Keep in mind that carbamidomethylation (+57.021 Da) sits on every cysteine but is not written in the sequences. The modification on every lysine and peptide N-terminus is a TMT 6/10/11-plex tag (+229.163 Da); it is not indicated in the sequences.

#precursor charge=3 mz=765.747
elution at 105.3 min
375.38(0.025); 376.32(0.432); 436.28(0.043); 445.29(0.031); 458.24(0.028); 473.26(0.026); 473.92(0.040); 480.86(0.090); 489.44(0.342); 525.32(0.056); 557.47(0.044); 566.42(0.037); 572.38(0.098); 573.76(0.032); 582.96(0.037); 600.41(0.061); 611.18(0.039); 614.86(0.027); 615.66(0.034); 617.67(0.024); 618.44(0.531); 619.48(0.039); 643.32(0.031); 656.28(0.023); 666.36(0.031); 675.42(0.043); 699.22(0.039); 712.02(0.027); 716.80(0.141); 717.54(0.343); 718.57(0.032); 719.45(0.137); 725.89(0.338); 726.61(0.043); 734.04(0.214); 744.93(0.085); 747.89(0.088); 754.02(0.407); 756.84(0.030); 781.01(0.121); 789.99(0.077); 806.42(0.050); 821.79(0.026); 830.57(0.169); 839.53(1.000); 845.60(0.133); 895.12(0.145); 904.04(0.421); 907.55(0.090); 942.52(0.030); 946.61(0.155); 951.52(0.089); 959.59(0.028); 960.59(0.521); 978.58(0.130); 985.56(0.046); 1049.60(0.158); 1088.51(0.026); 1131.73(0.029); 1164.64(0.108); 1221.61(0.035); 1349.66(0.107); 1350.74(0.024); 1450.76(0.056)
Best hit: S[+27.9949]QVFSTAADGQTQVEIK 85%; alternatively something else 15%
Mods: formylation on S1
Bonds covered: 15 of 16
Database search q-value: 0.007
Species: Homo sapiens
Stretches of unproven order: S1-Q2
Peak identities: 376.32 y1; 489.44 y2; 618.44 y3; 717.54 y4; 845.60 y5; 946.61 y6; 473.92 y6^2; 1131.73 y8; 566.42 y8^2; 473.26 b2; 572.38 b3; 719.45 b4; 806.42 b5; 907.55 b6; 978.58 b7; 1049.60 b8; 525.32 b8^2; 1164.64 b9; 582.96 b9^2; 1221.61 b10; 1349.66 b11; 675.42 b11^2; 1450.76 b12; 725.89 b12^2; 789.99 b13^2; 839.53 b14^2; 904.04 b15^2; 600.41 y3-H2O; 557.47 y8-H2O^2; 614.86 y9-H2O^2; 666.36 b11-H2O^2; 716.80 b12-H2O^2; 781.01 b13-H2O^2; 830.57 b14-H2O^2; 895.12 b15-H2O^2; 951.52 b16-H2O^2; 445.29 a2; 960.59 b16^2 or b7-H2O; 619.48 y3 isotope; 718.57 y4 isotope; 1350.74 b11 isotope

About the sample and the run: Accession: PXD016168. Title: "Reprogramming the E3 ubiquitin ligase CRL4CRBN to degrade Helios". Sample source (organism): Homo sapiens. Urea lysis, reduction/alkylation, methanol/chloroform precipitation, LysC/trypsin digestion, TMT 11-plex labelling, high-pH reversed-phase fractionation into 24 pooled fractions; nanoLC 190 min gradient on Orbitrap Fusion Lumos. Recorded for this sample: run type: fraction series; strain: Jurkat; material: cells; health: T-cell acute lymphoblastic leukemia cell line; time: 4 hours; tmt channels: vehicle (DMSO) x3, ALV1 1 µM, ALV2 1 µM; fraction: 8. Protease for the digest: trypsin. Run on Orbitrap Fusion Lumos, fragmented with CID. Fragment masses are of low resolution, good to about 0.5 m/z.